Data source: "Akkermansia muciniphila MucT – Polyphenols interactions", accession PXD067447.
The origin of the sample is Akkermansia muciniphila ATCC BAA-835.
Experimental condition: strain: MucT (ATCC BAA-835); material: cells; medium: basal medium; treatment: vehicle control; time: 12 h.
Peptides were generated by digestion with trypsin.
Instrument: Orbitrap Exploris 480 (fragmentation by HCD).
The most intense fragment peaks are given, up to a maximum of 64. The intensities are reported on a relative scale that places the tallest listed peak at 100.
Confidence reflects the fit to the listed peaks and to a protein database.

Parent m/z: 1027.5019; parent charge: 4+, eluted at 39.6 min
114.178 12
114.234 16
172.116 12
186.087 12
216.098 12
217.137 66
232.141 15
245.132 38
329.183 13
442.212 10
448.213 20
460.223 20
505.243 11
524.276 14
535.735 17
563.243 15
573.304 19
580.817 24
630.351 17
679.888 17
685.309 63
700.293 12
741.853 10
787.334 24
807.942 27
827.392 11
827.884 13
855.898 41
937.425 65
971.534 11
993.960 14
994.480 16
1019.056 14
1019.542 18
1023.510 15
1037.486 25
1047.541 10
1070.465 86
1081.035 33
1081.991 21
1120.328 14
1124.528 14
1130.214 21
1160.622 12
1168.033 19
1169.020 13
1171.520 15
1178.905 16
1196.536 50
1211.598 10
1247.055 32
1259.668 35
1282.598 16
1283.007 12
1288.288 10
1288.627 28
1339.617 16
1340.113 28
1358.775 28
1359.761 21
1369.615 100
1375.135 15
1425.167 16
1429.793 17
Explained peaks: 186.09 [int(AN)]; 216.10 [y4-NH3++]; 217.14 [a2]; 232.14 [y2]; 245.13 [b2]; 329.18 [int(LSQ)]; 442.21 [b4-H2O]; 448.21 [y4]; 460.22 [b4]; 524.28 [b9++]; 535.74 [y9++]; 563.24 [y5]; 573.30 [b5]; 580.82 [b10++]; 630.35 [b11++]; 679.89 [b12++]; 685.31 [y12++]; 700.29 [y6]; 741.85 [y13++]; 787.33 [y7]; 807.94 [b15++]; 827.39 [y15++]; 855.90 [y16++]; 937.43 [y17++]; 993.96 [y18++]; 1019.54 [a9]; 1037.49 [y19++]; 1047.54 [b9]; 1070.47 [y9]; 1160.62 [b10]; 1168.03 [y21++]; 1171.52 [y10]; 1178.91 [y33+++]; 1196.54 [y22++]; 1247.06 [y23++]; 1282.60 [y24++]; 1288.29 [y36+++]; 1288.63 [y36+++ M+1]; 1339.62 [y25++]; 1340.11 [y25++ M+1]; 1358.78 [b12]; 1369.62 [y12]; 1375.14 [y26++]; 1429.79 [b13]
Rank 1: MLSQLFGNRLVVANATGC(pam)SSIYGGNLPTTPWSHDSEGR
Match probability: 70%